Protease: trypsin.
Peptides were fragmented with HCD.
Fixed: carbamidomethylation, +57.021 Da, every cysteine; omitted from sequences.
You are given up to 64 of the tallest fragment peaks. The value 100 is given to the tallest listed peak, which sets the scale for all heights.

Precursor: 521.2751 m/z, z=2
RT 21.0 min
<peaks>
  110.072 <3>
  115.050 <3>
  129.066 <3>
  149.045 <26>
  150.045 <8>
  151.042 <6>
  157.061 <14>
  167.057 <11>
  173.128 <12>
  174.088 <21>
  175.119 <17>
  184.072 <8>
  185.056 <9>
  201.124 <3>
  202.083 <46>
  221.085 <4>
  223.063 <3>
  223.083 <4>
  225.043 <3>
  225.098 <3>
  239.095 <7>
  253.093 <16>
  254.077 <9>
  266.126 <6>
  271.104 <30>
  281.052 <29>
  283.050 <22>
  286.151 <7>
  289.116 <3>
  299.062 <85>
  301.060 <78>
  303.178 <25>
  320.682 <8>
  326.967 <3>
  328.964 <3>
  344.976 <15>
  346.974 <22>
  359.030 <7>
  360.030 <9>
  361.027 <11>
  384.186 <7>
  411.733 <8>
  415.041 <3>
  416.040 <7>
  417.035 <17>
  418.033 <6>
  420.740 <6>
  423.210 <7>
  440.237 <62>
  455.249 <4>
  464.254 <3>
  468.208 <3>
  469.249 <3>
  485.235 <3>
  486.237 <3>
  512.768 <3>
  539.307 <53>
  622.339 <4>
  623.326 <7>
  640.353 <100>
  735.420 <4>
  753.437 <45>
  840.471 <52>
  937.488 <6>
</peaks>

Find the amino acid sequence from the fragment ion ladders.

For precursor m/z 521.2751 and charge 2+: neutral mass 1040.536 Da.

y-ion ladder, read starting at the C-terminus, from H2O plus a proton (19.018):
y1 175.119: +156.101 = R
y2 303.178: +128.059 = Q
y3 440.237: +137.059 = H
y4 539.307: +99.070 = V
y5 640.353: +101.046 = T
y6 753.437: +113.084 = L/I
y7 840.471: +87.034 = S
From the last y ion to the whole peptide (MH+): 201.07 = a gap consistent with N + S

Series: b; read from: N-terminus; start: a proton (1.007):
b2 202.083: +201.076 = a gap consistent with N + S
b3 289.116: +87.033 = S

These singly charged ions give only part of the sequence: [gap 201.076]SLTVHQR. L = Leu or Ile.

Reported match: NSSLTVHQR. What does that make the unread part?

- NS: calculated 201.075, observed 201.076
Its calculated mass is 1040.536 Da, and the precursor gives 1040.536.

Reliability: very high, 99%
What each peak is: imm H (110.072); int. SL-CO (173.128); a(2) (174.088); y(1) (175.119); b(2)-H2O (184.072); b(2)-NH3 (185.056); int. SL (201.124); b(2) (202.083); int. HQ (266.126); b(3)-H2O (271.104); y(2)-NH3 (286.151); b(3) (289.116); y(2) (303.178); y(5)++ (320.682); b(4)-H2O (384.186); y(7)-H2O++ (411.733); y(7)++ (420.740); y(3)-NH3 (423.210); y(3) (440.237); y(8)-H2O++ (455.249); y(8)++ (464.254); b(5)-H2O (485.235); precursor-NH3++ (512.768); y(4) (539.307); y(5)-H2O (622.339); y(5)-NH3 (623.326); y(5) (640.353); y(6) (753.437); y(7) (840.471)